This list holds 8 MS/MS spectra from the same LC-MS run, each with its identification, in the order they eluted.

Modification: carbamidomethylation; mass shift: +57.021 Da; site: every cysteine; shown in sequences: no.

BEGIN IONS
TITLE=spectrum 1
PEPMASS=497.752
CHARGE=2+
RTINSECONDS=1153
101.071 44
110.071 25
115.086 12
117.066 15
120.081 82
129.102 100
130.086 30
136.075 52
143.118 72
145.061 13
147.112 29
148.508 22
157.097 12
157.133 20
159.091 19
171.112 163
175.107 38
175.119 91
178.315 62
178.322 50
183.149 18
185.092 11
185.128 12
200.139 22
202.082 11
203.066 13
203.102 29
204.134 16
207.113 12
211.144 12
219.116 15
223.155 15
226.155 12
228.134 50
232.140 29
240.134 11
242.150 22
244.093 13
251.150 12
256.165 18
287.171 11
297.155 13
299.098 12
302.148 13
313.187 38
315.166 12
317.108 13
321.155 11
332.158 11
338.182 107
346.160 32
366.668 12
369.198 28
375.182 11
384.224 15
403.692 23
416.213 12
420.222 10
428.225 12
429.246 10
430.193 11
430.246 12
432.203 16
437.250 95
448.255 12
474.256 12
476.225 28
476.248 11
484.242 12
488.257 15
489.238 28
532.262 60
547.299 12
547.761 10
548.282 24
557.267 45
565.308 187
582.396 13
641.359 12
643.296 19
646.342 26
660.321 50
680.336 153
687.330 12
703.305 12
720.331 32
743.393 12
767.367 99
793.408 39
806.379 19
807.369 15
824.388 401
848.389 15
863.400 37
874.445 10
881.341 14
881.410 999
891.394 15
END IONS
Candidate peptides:
#1 LGGSDQVYR (99%)
Elemental formula: C42H67N13O15
Peak identities:
101.071: Imm-Q
117.066: internal GS-CO
136.075: Imm-Y
143.118: a2
145.061: internal GS
171.112: b2
175.119: y1
200.139: a3
202.082: internal GGS
203.066: internal SD
228.134: b3
244.093: internal DQ
287.171: a4
297.155: b4-H2O
315.166: b4
317.108: internal GGSD
321.155: y2-NH3
332.158: y5-NH3++
338.182: y2
375.182: y6-H2O++
403.692: y7-H2O++
420.222: y3-NH3
430.193: b5
432.203: y8-H2O++
437.250: y3
489.238: p-NH3++
547.299: y4-H2O
548.282: y4-NH3
565.308: y4
680.336: y5
767.367: y6
806.379: y7-H2O
807.369: y7-NH3
824.388: y7
863.400: y8-H2O
881.410: y8

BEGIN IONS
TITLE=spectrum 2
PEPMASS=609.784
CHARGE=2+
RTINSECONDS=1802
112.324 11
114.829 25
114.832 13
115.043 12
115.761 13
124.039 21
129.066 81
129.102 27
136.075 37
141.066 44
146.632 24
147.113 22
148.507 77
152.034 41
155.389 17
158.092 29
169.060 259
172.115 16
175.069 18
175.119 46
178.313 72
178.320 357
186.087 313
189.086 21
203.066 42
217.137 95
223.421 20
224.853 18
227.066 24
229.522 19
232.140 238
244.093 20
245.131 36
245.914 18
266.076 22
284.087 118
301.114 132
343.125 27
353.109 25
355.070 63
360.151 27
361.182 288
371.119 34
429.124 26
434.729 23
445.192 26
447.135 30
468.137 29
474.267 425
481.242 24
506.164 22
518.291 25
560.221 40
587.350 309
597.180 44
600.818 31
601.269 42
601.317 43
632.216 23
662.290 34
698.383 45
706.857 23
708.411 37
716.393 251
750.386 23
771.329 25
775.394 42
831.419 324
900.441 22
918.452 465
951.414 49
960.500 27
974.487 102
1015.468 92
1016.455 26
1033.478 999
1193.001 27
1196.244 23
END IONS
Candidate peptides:
#1 GQDSDEIIEGR (99%)
Elemental formula: C48H79N15O22
Peak identities:
158.092: a2
169.060: b2-NH3
175.069: internal DS-CO
175.119: y1
186.087: b2
203.066: internal DS
232.140: y2
244.093: internal QD
284.087: b3-NH3
301.114: b3
361.182: y3
371.119: b4-NH3
445.192: internal SDEI
447.135: internal DSDE
474.267: y4
587.350: y5
601.269: p-NH3++
632.216: b6
698.383: y6-H2O
716.393: y6
831.419: y7
900.441: y8-H2O
918.452: y8
1015.468: y9-H2O
1016.455: y9-NH3
1033.478: y9

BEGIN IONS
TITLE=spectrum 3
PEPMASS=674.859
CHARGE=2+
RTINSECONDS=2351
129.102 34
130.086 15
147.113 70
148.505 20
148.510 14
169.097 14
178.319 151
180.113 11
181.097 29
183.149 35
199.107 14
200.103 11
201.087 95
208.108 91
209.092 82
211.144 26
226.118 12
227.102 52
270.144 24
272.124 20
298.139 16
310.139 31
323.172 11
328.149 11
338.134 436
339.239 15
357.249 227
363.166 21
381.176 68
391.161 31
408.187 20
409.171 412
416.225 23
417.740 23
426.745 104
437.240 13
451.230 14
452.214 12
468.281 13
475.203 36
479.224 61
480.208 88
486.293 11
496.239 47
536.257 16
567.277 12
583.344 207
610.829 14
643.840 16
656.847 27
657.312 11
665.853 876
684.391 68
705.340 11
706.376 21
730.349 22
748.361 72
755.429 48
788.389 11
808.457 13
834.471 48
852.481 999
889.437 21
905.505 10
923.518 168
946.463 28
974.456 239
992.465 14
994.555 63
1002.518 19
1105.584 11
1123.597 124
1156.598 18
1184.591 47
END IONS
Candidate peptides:
#1 QPEAAPATPEPIK (99%)
Elemental formula: C60H97N15O20
Peak identities:
129.102: y1-H2O
130.086: y1-NH3
147.113: y1
169.097: internal AP
181.097: internal TP-H2O
183.149: internal PI-CO
199.107: internal TP
201.087: internal EA
208.108: b2-H2O
209.092: b2-NH3
211.144: internal PI
226.118: b2
227.102: internal PE
270.144: internal PAT
272.124: internal EAA
298.139: internal PEA
310.139: internal TPE-H2O
328.149: internal TPE
338.134: b3-NH3
339.239: y3-H2O
357.249: y3
408.187: b4-H2O
409.171: b4-NH3
417.740: y8-H2O++
426.745: y8++
437.240: internal PEPI
468.281: y4-H2O
479.224: b5-H2O
480.208: b5-NH3
486.293: y4
496.239: internal PATPE
583.344: y5
610.829: y12++
665.853: p-H2O++
684.391: y6
748.361: b8-H2O
755.429: y7
834.471: y8-H2O
852.481: y8
905.505: y9-H2O
923.518: y9
974.456: b10-H2O
992.465: b10
994.555: y10
1105.584: y11-H2O
1123.597: y11
1184.591: b12-H2O

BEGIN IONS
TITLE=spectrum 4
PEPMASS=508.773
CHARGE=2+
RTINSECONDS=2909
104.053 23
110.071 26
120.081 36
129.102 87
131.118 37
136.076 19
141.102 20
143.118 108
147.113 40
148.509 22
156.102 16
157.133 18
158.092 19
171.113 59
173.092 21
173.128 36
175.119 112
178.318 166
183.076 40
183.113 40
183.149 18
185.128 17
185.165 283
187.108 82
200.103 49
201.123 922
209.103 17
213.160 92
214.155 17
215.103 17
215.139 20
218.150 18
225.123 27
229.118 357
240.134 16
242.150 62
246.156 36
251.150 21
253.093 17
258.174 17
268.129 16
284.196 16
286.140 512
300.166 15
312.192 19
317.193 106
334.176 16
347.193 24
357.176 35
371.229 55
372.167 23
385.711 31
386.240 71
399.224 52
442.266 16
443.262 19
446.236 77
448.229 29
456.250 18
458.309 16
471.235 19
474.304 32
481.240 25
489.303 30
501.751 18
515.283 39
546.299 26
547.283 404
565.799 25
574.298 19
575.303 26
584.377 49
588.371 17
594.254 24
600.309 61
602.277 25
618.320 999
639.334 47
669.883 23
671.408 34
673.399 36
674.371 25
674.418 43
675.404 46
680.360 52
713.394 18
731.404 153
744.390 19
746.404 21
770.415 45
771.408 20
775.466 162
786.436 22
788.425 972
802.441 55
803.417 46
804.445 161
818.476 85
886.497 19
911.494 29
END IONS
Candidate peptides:
#1 DLGLATEAAR (99%)
Elemental formula: C42H73N13O16
Peak identities:
143.118: internal LG-CO
157.133: internal LA-CO
158.092: y1-NH3
171.113: internal LG
173.092: internal AT
175.119: y1
185.128: internal LA
201.123: a2
229.118: b2
242.150: internal GLA
246.156: y2
268.129: b3-H2O
284.196: internal LGL
286.140: b3
300.166: y3-NH3
317.193: y3
371.229: a4
385.711: y8-H2O++
399.224: b4
446.236: y4
547.283: y5
600.309: y6-H2O
618.320: y6
713.394: y7-H2O
731.404: y7
770.415: y8-H2O
788.425: y8

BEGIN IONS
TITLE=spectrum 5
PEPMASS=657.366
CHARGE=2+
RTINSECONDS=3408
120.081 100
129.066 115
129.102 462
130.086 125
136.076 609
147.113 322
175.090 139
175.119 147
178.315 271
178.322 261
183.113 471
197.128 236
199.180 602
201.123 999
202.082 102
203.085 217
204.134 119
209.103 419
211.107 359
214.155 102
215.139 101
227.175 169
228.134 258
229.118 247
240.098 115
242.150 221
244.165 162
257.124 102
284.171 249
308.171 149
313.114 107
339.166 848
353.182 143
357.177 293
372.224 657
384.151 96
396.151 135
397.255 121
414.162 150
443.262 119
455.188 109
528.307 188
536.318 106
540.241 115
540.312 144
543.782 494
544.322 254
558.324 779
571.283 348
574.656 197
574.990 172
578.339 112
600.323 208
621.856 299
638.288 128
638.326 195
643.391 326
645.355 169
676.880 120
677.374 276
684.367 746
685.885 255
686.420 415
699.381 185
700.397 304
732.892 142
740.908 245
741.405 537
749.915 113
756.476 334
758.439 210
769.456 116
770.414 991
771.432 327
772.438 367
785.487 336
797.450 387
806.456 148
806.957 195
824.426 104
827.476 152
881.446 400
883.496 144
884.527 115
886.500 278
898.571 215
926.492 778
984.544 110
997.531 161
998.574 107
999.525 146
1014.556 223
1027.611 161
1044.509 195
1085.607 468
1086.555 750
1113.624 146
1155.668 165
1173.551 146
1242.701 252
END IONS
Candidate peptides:
#1 EVSNQLVFLHK (99%)
Elemental formula: C60H96N16O17
Peak identities:
120.081: Imm-F
129.102: y1-H2O
130.086: y1-NH3
147.113: y1
201.123: a2
211.107: b2-H2O
229.118: b2
284.171: y2
397.255: y3
540.241: b5-H2O
544.322: y4
643.391: y5
756.476: y6
884.527: y7
998.574: y8
1085.607: y9
Probable co-eluting peptide: AHVTKPVVSYIAGVTAPAGK (3+), giving y2 204.134, b2 209.103, b3 308.171, y4 372.224, y5 443.262, y8 700.397, y9 771.432

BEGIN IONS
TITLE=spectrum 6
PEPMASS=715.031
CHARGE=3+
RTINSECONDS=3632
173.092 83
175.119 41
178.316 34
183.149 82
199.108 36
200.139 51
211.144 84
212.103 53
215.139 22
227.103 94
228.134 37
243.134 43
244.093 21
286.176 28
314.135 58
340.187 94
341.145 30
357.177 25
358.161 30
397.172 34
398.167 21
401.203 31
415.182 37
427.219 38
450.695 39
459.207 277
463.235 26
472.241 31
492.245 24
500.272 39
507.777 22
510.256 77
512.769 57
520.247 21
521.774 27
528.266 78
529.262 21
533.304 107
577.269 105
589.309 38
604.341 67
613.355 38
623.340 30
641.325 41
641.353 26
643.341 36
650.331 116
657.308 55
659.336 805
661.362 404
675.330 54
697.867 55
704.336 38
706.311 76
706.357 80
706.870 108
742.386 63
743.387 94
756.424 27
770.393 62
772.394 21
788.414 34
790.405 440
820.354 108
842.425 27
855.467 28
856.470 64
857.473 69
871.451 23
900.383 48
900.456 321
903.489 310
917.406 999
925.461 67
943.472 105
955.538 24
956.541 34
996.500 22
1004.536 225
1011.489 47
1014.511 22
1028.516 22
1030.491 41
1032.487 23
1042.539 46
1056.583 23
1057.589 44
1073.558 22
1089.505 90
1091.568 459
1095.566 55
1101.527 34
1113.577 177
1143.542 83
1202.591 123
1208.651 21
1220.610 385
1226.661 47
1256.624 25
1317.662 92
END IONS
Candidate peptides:
#1 IEDLKDGATVAIPNEGSNSGR (90%)
Elemental formula: C88H147N27O35
Peak identities:
175.119: y1
215.139: a2
243.134: b2
244.093: internal DGA
341.145: internal PNE
358.161: b3
398.167: internal PNEG
450.695: y9-NH3++
459.207: y9++
463.235: b9-H2O++
472.241: b9++
512.769: b10-H2O++
520.247: y5
521.774: b10++
577.269: y6
706.311: y7
820.354: y8
842.425: b8
900.383: y9-NH3
917.406: y9
925.461: b9-H2O
943.472: b9
1030.491: y10
1042.539: b10
1095.566: b11-H2O
1101.527: y11
1113.577: b11
1208.651: b12-H2O
1226.661: b12
Probable co-eluting peptide: LPESTLEGAGSTLR (2+), giving b2 211.144, b3 340.187, b4 427.219, b5 528.266, y5 533.304, y6 604.341, b6 641.353, y7 661.362, b7 770.393, y8 790.405, y9 903.489, y10 1004.536, y11 1091.568, y12 1220.610, y13 1317.662

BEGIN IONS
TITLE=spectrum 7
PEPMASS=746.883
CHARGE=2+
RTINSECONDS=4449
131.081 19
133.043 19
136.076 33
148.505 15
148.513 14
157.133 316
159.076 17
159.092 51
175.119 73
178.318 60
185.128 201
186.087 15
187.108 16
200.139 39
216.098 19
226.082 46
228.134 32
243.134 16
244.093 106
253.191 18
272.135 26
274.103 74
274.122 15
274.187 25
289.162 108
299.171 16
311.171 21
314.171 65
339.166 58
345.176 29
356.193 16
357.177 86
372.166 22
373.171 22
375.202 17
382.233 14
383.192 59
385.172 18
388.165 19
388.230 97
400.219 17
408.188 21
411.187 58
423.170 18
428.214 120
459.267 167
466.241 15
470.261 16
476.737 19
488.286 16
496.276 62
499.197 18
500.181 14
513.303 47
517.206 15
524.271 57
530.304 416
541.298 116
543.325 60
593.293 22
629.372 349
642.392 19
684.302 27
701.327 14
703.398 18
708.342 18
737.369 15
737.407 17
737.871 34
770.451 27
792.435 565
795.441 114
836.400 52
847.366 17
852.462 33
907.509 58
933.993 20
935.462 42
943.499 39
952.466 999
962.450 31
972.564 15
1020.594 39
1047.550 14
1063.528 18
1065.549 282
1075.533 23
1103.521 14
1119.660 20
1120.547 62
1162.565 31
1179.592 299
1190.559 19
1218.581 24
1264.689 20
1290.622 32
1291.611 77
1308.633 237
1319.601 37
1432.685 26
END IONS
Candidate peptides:
#1 AIENLCYVAAVNR (99%)
Elemental formula: C64H105N19O20S
Peak identities:
133.043: Imm-C(cam)
136.076: Imm-Y
157.133: a2
175.119: y1
185.128: b2
200.139: internal NL-CO
216.098: internal EN-CO
226.082: internal EN-H2O
228.134: internal NL
243.134: internal IE
244.093: internal EN
272.135: y2-NH3
274.122: internal LC
289.162: y2
314.171: b3
339.166: internal IEN-H2O
356.193: internal AAVN
357.177: internal IEN
388.165: internal NLC
388.230: y3
400.219: a4
411.187: b4-NH3
423.170: internal CYV
428.214: b4
459.267: y4
470.261: internal IENL
476.737: y8++
513.303: a5
517.206: internal ENLC
524.271: b5-NH3
530.304: y5
541.298: b5
629.372: y6
684.302: b6-NH3
701.327: b6
737.871: p-H2O++
792.435: y7
847.366: b7-NH3
952.466: y8
1065.549: y9
1162.565: y10-NH3
1179.592: y10
1290.622: y11-H2O
1291.611: y11-NH3
1308.633: y11
Probable co-eluting peptide: SADVYNPSTGQVIHQVPLASR (3+), giving b2 159.076, b3 274.103, b4 373.171, y5 543.325, y6 642.392, y7 770.451, y8 907.509, y9 1020.594, y10 1119.660

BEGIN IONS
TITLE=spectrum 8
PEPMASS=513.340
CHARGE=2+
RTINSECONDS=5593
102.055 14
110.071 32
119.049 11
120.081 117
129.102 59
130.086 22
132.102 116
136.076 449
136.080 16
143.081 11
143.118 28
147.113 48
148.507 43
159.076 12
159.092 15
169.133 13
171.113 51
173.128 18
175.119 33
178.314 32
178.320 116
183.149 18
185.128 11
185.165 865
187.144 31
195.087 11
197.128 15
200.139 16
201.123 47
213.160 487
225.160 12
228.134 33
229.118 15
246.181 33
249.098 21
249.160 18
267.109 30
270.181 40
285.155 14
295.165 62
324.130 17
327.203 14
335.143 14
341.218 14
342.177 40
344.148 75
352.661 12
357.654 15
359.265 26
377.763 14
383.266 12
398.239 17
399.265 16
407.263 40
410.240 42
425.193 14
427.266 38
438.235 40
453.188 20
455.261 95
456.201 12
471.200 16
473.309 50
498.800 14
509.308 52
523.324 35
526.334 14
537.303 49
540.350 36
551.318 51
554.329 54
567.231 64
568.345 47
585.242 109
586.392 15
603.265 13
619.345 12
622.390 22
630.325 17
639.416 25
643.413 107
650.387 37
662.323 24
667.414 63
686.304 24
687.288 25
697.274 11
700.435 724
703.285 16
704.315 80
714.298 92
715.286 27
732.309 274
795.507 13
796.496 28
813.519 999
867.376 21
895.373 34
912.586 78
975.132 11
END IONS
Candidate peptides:
#1 LVIGGLNLVK (99%)
Elemental formula: C48H88N12O12
Peak identities:
129.102: y1-H2O
130.086: y1-NH3
143.118: internal IG-CO
147.113: y1
171.113: internal IG
185.165: a2
200.139: internal LN-CO
213.160: b2
228.134: internal LN
246.181: y2
270.181: internal VIG
285.155: internal GLN
327.203: internal NLV
341.218: internal LNL
342.177: internal GGLN
359.265: y3
383.266: b4
398.239: internal GLNL
407.263: y8++
473.309: y4
586.392: y5
639.416: a7
643.413: y6
650.387: b7-NH3
667.414: b7
700.435: y7
796.496: y8-NH3
813.519: y8
912.586: y9

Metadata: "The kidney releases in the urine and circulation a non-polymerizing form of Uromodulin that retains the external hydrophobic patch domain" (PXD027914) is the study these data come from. Immunoprecipitation with anti-THP+EHP antibody; urea denaturation, TCEP reduction, chloroacetamide alkylation, PNGase F deglycosylation, trypsin/LysC or chymotrypsin digestion, C18 cleanup; Orbitrap Fusion Lumos (CID or EThcD) or Exploris 480 with FAIMS. Sample conditions: organism: Homo sapiens; method: Orbitrap Fusion Lumos, trypsin digest, EThcD. For digestion, trypsin was used. Method used for fragmentation: HCD.